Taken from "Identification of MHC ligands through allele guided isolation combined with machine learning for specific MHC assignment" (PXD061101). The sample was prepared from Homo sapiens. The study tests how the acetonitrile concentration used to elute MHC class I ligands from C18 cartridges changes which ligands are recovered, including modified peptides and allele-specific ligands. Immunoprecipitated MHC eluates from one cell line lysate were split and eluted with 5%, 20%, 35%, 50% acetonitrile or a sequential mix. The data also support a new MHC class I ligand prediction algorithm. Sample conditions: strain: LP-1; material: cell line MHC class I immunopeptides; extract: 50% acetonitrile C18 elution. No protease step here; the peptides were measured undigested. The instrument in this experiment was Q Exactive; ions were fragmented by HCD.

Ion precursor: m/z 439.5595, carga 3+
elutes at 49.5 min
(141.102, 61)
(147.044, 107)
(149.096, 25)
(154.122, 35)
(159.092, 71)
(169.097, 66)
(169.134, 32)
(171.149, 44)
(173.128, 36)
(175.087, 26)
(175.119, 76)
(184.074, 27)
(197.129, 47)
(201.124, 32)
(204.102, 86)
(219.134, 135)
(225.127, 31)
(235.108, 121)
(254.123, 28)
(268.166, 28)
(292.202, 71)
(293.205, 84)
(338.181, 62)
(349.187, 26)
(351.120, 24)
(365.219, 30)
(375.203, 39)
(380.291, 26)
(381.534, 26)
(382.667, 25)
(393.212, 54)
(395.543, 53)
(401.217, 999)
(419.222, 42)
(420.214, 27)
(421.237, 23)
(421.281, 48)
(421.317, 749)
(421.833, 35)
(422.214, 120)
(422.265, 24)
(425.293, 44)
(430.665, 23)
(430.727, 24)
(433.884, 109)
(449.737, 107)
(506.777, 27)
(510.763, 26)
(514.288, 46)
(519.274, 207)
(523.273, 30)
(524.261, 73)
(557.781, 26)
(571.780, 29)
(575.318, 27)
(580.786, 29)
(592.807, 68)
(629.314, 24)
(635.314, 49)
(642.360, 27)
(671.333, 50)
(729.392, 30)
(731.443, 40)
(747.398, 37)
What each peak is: 175.119 = y1+ | 338.181 = y2+ | 524.261 = y3+ | 671.333 = y4+ | 449.737 = y6++ | 401.217 = y8+++ | 571.780 = b8++ | 254.123 = y3-NH3++ | 519.274 = y7-NH3++ | 592.807 = y8-NH3++ | 629.314 = b5-NH3+ | 235.108 = a2+ | 433.884 = prec-NH3+++ | 159.092 = W immonium
Top candidate: DFRARFWYR
How sure: 0.99
Also possible: none in contention
Calculated mass: 1315.6574 Da | Precursor error: -0.6 ppm | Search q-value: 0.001 | Source protein: Cleavage stimulation factor subunit 1 (CSTF1, Q05048) | Neutral mass: 1315.657 Da | Order not shown by the fragments: F2-R3, A4-R5